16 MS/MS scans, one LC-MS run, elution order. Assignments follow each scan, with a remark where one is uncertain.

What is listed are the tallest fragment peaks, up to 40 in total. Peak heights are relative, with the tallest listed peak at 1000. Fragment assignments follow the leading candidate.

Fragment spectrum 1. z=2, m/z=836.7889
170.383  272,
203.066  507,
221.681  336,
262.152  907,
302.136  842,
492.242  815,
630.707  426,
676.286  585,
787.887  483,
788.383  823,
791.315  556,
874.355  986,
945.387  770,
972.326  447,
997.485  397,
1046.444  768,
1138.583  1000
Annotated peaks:
- 262.152: y2
- 492.242: y4
- 203.066: b2
- 302.136: b3
- 676.286: y6-H3PO4
- 791.315: y7-H3PO4
- 972.326: y8-H3PO4
Candidate sequences:
1. SDVETAT[Phospho]DS[Phospho]DTESR (moderate)
2. SDVET[Phospho]ATDS[Phospho]DTESR (very weak)
Same sequence; the site is what is uncertain.
Protein's organism: Mus musculus

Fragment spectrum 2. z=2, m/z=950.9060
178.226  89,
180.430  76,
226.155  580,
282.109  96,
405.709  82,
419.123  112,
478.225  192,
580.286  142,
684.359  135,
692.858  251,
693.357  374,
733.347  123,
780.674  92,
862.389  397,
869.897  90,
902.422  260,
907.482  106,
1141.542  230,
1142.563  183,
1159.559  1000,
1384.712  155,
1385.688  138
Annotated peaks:
- 478.225: y4
- 862.389: y8
- 1159.559: y11
- 580.286: y11 2+
- 1384.712: y13
- 692.858: y13 2+
- 1141.542: y11-H2O
- 419.123: b4-H3PO4
- 226.155: PK internal
- 693.357: y13 2+ M+1
Candidate sequences:
1. S[Phospho]M[Oxidation]SDPKPLSPTADESSR (moderate)
2. SM[Oxidation]S[Phospho]DPKPLSPTADESSR (very weak)
Same sequence; the site is what is uncertain.
Protein's organism: Mus musculus

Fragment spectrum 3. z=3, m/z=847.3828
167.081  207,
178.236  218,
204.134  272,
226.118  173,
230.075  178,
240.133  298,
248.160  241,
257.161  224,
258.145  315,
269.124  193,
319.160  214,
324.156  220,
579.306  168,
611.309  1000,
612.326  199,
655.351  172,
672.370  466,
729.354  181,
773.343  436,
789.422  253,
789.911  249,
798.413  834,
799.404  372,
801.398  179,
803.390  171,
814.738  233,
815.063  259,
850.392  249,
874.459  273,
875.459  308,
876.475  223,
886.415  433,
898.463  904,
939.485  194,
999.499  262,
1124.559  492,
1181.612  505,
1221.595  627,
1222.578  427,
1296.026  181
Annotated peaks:
- 672.370: y7
- 801.398: y8
- 898.463: y9
- 1124.559: y11
- 1221.595: y12
- 611.309: y12 2+
- 874.459: b8
- 257.161: y2-H2O
- 258.145: y2-NH3
- 655.351: y7-NH3
- 729.354: b7-NH3
- 814.738: prec-H3PO4 3+
- 226.118: PAG internal
- 324.156: PPE internal
Candidate sequences:
1. KTSNSVEKT[Phospho]PS[Phospho]PPEPEPAGTAQK (moderate)

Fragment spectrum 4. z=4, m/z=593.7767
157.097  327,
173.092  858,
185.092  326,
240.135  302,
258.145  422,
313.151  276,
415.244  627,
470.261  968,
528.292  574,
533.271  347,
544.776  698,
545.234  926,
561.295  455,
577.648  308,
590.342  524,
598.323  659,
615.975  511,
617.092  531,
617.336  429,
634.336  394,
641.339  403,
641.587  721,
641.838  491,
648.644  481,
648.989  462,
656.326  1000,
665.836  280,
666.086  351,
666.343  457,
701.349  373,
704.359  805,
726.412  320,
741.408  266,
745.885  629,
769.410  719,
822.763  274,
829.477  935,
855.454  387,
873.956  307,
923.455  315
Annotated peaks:
- 829.477: y7
- 415.244: y7 2+
- 528.292: y9 2+
- 173.092: b2
- 598.323: y11-H3PO4 2+
- 704.359: y13-H3PO4 2+
- 313.151: b4-H2O
- 769.410: b9-H3PO4
- 240.135: SAV-H2O internal
- 258.145: SAV internal
Candidate sequences:
1. TASAVAGKT[Phospho]PDAS[Phospho]PEPKDQTLK (very weak)
2. TAS[Phospho]AVAGKTPDAS[Phospho]PEPKDQTLK (very weak)
Same sequence; the site is what is uncertain.

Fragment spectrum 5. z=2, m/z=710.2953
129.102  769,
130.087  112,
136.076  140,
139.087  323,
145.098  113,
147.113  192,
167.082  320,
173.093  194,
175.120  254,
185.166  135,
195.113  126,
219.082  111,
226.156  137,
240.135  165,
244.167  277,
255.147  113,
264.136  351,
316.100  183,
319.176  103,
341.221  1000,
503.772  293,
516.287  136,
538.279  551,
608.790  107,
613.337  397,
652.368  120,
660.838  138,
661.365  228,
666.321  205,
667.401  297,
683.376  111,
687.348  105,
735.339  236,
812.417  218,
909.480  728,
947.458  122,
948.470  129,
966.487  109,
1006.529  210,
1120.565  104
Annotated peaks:
- 147.113: y1
- 244.167: y2
- 341.221: y3
- 683.376: y7
- 812.417: y8
- 909.480: y9
- 1006.529: y10
- 503.772: y10 2+
- 129.102: y1-H2O
- 130.087: y1-NH3
- 226.156: y2-H2O
- 538.279: y11-H3PO4 2+
- 316.100: b3-H3PO4
- 219.082: a2
- 195.113: PP internal
Candidate sequences:
1. DMS[Phospho]PPEGDVAPPK (very strong)
Bonds covered: 7 of 12
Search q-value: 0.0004
Protein's organism: Mus musculus

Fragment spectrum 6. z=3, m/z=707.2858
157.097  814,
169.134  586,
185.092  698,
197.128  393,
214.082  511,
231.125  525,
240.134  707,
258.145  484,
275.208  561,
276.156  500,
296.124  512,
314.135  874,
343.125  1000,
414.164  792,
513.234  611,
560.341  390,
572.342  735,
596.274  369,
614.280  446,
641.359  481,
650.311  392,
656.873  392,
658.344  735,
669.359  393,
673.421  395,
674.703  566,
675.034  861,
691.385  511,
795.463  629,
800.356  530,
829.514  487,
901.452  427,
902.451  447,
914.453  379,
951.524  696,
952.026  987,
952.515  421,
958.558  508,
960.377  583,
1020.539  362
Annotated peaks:
- 276.156: y2
- 800.356: y6
- 960.377: y7
- 258.145: y2-H2O
- 185.092: b2-H3PO4
Candidate sequences:
1. T[Phospho]TRSPDTSAYC[Carbamidomethyl]YETMEK (very weak)
2. TTRS[Phospho]PDTSAYC[Carbamidomethyl]YETMEK (very weak)
3. TTRSPDTS[Phospho]AYC[Carbamidomethyl]YETMEK (very weak)
4. TTRSPDTSAY[Phospho]C[Carbamidomethyl]YETMEK (very weak)
Same sequence; the site is what is uncertain.

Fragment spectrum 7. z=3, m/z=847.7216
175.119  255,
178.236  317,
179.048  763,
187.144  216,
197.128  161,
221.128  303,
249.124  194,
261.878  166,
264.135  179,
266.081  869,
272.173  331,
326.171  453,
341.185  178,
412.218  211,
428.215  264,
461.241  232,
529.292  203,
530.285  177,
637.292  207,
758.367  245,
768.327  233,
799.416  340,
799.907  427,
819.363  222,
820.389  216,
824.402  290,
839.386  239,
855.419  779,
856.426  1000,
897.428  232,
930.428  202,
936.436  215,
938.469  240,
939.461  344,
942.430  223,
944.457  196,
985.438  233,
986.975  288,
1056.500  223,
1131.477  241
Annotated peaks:
- 758.367: y7
- 855.419: y8
- 428.215: y8 2+
- 326.171: b3
- 197.128: a2
Candidate sequences:
1. [Gln->pyro-Glu]-QLTFTAEDSGKESKT[Phospho]PPAEGQEK (weak)
2. [Gln->pyro-Glu]-QLTFTAEDSGKES[Phospho]KTPPAEGQEK (very weak)
3. [Gln->pyro-Glu]-QLTFT[Phospho]AEDSGKESKTPPAEGQEK (very weak)
Same sequence; the site is what is uncertain.

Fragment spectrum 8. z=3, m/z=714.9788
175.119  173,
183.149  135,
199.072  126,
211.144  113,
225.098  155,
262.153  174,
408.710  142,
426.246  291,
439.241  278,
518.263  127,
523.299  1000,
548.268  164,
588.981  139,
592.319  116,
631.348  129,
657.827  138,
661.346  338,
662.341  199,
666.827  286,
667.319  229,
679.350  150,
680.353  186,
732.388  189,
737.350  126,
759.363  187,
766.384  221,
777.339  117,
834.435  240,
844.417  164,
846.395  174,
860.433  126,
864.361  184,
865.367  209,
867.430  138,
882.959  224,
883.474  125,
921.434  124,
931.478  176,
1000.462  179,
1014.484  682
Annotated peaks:
- 175.119: y1
- 426.246: y4
- 523.299: y5
- 262.153: y5 2+
- 777.339: y7
- 864.361: y8
- 211.144: b2
- 518.263: b5
- 631.348: b6
- 592.319: y6-H3PO4
- 679.350: y7-H3PO4
- 766.384: y8-H3PO4
- 867.430: y9-H3PO4
- 183.149: a2
Candidate sequences:
1. LPSYGLC[Carbamidomethyl]ESGNTSSS[Phospho]PPGPR (strong)
Bonds covered: 8 of 19
Protein's organism: Mus musculus

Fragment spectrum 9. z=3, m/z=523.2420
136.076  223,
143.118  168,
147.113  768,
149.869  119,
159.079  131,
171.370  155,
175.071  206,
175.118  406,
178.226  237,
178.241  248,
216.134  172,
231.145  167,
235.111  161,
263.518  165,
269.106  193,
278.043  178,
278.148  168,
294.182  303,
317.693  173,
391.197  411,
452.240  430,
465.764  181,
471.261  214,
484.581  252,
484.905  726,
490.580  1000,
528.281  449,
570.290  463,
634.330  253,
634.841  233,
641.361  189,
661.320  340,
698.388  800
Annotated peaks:
- 147.113: y1
- 294.182: y2
- 528.281: y4
- 641.361: y5
- 698.388: y6
- 471.261: y8 2+
- 570.290: y10-H3PO4 2+
- 634.330: y11-H3PO4 2+
- 175.071: a2
- 490.580: prec-H3PO4 3+
- 216.134: SK internal
Candidate sequences:
1. DSKS[Phospho]EDKGLSFFK (strong)
Bonds covered: 6 of 12
Protein's organism: Mus musculus

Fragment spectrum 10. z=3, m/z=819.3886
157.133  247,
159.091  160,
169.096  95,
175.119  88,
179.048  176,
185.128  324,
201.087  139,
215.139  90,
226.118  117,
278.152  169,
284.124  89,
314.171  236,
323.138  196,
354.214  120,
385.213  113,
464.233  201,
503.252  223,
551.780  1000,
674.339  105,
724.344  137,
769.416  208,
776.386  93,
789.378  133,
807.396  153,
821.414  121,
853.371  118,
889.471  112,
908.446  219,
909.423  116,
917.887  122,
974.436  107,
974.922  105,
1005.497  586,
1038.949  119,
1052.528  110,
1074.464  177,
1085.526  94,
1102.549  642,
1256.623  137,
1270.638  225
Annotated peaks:
- 175.119: y1
- 674.339: y5
- 821.414: y6
- 908.446: y7
- 1005.497: y8
- 503.252: y8 2+
- 1102.549: y9
- 551.780: y9 2+
- 1270.638: y11
- 776.386: y14 2+
- 284.124: b3
- 1085.526: y9-NH3
- 807.396: b8-H3PO4
- 1256.623: b13-H3PO4
- 169.096: PA internal
- 226.118: PQ internal
- 354.214: PQK internal
Candidate sequences:
1. GPES[Phospho]PQKTPPSPAPPSFEEQLR (weak)
2. GPESPQKT[Phospho]PPSPAPPSFEEQLR (very weak)
3. GPESPQKTPPS[Phospho]PAPPSFEEQLR (very weak)
Same sequence; the site is what is uncertain.
Protein's organism: Mus musculus

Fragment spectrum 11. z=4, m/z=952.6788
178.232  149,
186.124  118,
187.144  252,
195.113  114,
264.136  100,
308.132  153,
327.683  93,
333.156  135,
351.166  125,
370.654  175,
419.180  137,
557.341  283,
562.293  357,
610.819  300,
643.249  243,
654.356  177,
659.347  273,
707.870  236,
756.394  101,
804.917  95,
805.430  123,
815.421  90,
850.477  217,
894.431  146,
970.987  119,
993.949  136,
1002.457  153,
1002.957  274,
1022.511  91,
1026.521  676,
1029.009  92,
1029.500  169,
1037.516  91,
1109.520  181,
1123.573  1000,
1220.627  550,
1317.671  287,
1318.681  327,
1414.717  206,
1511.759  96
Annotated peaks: no assignments
Candidate sequences: unassigned

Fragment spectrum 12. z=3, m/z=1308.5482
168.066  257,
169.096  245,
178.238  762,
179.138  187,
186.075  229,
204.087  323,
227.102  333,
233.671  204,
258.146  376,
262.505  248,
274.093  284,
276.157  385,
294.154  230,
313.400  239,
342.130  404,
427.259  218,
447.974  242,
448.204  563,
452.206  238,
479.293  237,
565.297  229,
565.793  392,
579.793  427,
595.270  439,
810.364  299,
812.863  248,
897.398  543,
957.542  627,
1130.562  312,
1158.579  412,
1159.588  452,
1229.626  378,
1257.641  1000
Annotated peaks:
- 276.157: y2
- 448.204: y4
- 595.270: y5
- 810.364: y7
- 897.398: y8
- 1158.579: b11
- 579.793: b11 2+
- 1257.641: b12
- 258.146: y2-H2O
- 342.130: PED internal
- 1159.588: b11 M+1
Candidate sequences:
1. KC[Carbamidomethyl]TIAGVAYGHVPEPEDYGC[Carbamidomethyl]S[Phospho]PDEWQSSQFGDEK (weak)
2. KC[Carbamidomethyl]TIAGVAYGHVPEPEDY[Phospho]GC[Carbamidomethyl]SPDEWQSSQFGDEK (very weak)
Same sequence; the site is what is uncertain.

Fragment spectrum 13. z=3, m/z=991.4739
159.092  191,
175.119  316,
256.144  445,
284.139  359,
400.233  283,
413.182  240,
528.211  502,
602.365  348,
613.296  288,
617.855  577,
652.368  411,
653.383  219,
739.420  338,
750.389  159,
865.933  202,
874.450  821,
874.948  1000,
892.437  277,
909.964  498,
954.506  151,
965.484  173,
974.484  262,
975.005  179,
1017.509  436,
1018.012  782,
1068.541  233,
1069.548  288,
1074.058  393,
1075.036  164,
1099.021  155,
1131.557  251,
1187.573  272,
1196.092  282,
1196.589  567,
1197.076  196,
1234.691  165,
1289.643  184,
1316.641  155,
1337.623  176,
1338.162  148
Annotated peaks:
- 175.119: y1
- 400.233: y4
- 653.383: y6
- 1234.691: y11
- 617.855: y11 2+
- 613.296: b5
- 750.389: y7-NH3
- 652.368: y12-H3PO4 2+
- 874.450: y16-H3PO4 2+
- 909.964: y17-H3PO4 2+
- 1017.509: y19-H3PO4 2+
- 1074.058: y20-H3PO4 2+
- 1131.557: y21-H3PO4 2+
- 1196.092: y22-H3PO4 2+
- 256.144: PW-CO internal
- 284.139: PW internal
- 413.182: PWE internal
- 528.211: PWED internal
- 159.092: W immonium
- 874.948: y16-H3PO4 2+ M+1
- 1018.012: y19-H3PO4 2+ M+1
- 1196.589: y22-H3PO4 2+ M+1
Candidate sequences:
1. LSPWEDLSQAPTMDS[Phospho]PLEKNPRPAGR (strong)
Bonds covered: 5 of 25
Protein's organism: Mus musculus

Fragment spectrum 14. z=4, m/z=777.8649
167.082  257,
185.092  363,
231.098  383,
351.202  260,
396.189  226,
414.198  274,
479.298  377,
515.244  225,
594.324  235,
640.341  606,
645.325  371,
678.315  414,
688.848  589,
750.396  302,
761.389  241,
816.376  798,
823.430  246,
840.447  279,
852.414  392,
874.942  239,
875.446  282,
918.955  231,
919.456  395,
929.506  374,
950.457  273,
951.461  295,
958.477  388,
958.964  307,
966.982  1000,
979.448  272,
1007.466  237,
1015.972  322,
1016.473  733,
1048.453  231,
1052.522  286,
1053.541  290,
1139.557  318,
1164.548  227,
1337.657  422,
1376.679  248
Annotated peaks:
- 351.202: y3
- 479.298: y4
- 594.324: y5
- 852.414: y7
- 1052.522: y9
- 1139.557: y10
- 1337.657: y12
- 1015.972: y19 2+
- 231.098: b2
- 816.376: b8
- 979.448: b9
- 874.942: y17-H3PO4 2+
- 966.982: y19-H3PO4 2+
- 1007.466: y19-NH3 2+
- 167.082: PS-H2O internal
- 185.092: PS internal
- 414.198: QGLD internal
- 875.446: y17-H3PO4 2+ M+1
- 1016.473: y19 2+ M+1
Candidate sequences:
1. TEATQGLDYVPSAGTIS[Phospho]PTSSLEEDKGFK (moderate)
2. TEATQGLDYVPSAGT[Phospho]ISPTSSLEEDKGFK (very weak)
Same sequence; the site is what is uncertain.
Protein's organism: Mus musculus

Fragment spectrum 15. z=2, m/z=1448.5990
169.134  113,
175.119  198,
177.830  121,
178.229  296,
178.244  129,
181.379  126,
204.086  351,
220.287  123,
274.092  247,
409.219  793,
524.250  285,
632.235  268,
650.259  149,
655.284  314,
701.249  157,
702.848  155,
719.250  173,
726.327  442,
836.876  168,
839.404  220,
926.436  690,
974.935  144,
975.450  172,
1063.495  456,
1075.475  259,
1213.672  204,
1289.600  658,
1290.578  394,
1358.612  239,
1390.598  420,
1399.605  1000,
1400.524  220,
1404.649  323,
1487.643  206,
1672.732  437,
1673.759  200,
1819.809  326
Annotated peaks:
- 175.119: y1
- 409.219: y3
- 524.250: y4
- 655.284: y5
- 726.327: y6
- 839.404: y7
- 926.436: y8
- 1063.495: y9
- 1289.600: y11
- 1358.612: y12-H3PO4
- 1487.643: y13-H3PO4
- 1672.732: y15-H3PO4
- 836.876: y15-H3PO4 2+
- 1819.809: y16-H3PO4
- 974.935: y17-H3PO4 2+
- 632.235: b6-H2O
- 1399.605: prec-H3PO4 2+
Candidate sequences:
1. SEQSSMSIEFGQES[Phospho]PEHSLAMDFSR (very strong)
Bonds covered: 9 of 24
Protein's organism: Mus musculus

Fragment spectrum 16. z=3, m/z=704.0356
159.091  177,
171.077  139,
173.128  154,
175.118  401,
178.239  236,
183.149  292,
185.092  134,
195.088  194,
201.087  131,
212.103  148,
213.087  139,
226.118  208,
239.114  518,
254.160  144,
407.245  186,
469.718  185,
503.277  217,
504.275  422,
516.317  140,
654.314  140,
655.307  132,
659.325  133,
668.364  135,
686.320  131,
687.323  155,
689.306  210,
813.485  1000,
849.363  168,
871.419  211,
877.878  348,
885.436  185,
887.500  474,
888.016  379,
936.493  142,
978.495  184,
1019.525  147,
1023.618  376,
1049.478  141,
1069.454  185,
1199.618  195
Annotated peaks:
- 175.118: y1
- 516.317: y4
- 813.485: y7
- 407.245: y7 2+
- 1023.618: y9
- 936.493: y16 2+
- 239.114: b2
- 887.500: y16-H3PO4 2+
- 659.325: b6-NH3
- 469.718: b8-H2O 2+
- 1069.454: b9-H2O
- 185.092: PS internal
- 254.160: PR internal
Candidate sequences:
1. THPRPSIS[Phospho]MPLPTVLLDR (weak)
2. THPRPS[Phospho]ISMPLPTVLLDR (very weak)
Same sequence; the site is what is uncertain.
Protein's organism: Mus musculus

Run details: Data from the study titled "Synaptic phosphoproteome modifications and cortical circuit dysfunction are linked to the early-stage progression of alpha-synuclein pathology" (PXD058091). This sample is of Mus musculus origin. Experimental condition: strain: C57; material: sensorimotor cortex homogenate; treatment: monomeric alpha-synuclein (control); time: 3 months post-injection; extract: phosphopeptide enrichment (PolyMAC). Proteolysis was carried out with trypsin. Data were collected with HCD fragmentation on Orbitrap Fusion Lumos.